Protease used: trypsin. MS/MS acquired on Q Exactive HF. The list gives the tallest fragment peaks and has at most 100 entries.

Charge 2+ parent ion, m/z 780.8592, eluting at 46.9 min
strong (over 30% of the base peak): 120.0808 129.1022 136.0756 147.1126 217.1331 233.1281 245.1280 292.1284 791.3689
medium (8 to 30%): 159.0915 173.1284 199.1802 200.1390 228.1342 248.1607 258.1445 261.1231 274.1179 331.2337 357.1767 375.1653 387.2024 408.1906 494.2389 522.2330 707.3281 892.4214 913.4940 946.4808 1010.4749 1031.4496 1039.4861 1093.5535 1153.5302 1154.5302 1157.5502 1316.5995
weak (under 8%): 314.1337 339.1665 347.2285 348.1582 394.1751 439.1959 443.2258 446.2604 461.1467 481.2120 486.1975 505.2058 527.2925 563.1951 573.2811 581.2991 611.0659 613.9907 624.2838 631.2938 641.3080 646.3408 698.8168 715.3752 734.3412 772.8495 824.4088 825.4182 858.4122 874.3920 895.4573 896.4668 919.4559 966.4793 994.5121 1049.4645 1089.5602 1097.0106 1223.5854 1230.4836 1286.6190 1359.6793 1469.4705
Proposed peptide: FPYNFTGC[Carbamidomethyl]QDLAK, 99%
Share of listed intensity explained: 65%; Neutral mass: 1559.704 Da
Marked peaks:
147.1126	y1
331.2337	y3
446.2604	y4
734.3412	y6
791.3689	y7
892.4214	y8
1039.4861	y9
1153.5302	y10
1316.5995	y11
707.3281	y12^2
245.1280	b2
408.1906	b3
522.2330	b4
1230.4836	b10
129.1022	y1-H2O
200.1390	y2-H2O
698.8168	y12-NH3^2
505.2058	b4-NH3
217.1331	a2
494.2389	a4
233.1281	internal PY-CO
261.1231	internal PY
357.1767	internal QDL
375.1653	internal PYN
461.1467	internal GC[Carbamidomethyl]QD
120.0808	imm. F
136.0756	imm. Y
1154.5302	y10 isotope